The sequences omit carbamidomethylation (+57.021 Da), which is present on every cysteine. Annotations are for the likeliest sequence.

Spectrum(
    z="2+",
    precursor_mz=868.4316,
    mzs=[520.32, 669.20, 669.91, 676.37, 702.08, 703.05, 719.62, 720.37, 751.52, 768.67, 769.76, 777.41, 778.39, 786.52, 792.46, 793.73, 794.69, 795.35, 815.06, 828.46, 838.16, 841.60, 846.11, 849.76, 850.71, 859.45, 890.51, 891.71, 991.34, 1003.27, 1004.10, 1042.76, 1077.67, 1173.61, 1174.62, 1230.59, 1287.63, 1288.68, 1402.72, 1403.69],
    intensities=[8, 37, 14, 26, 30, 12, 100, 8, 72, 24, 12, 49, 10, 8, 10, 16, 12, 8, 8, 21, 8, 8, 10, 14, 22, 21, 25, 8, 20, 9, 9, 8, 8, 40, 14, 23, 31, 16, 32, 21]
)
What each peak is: y6 676.37, y7 +T 777.41, y8 +L 890.51, y10 +PW 1173.61, y11 +G 1230.59, y12 +G 1287.63, y13 +N[Deamidated] 1402.72, y13²⁺ 702.08, y14²⁺ +V 751.52, b8-H2O 828.46, precursor-H2O²⁺ 859.45, y7 isotope 778.39, y8 isotope 891.71, y10 isotope 1174.62, y12 isotope 1288.68, y13 isotope 1403.69
Call: FSVN[Deamidated]GGPWLTGEETLK
Probability correct: 95%
Alternative assignments: none
Modified residues: deamidation on N4; Molecular formula: C79H118N18O26; Precursor error: +1.3 ppm; Explained intensity: 53%; Bond coverage: 8 of 15; Source protein: Pathogen-related protein (KP509_34G072100, A0A8T2QMU5); Position in protein: 118-133; Measured neutral mass: 1734.849 Da; Residues whose order the peaks leave open: F1-S2, P7-W8, G11-K16

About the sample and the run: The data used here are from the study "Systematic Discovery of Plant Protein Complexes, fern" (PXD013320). The sample analysed here came from Ceratopteris richardii. Experimental condition: run type: fraction series; material: frond extract; extract: native extract, size exclusion chromatography. enzyme=trypsin. The mass spectrometer used for acquisition was Orbitrap Fusion. MS2 resolution: low (0.5 m/z tolerance).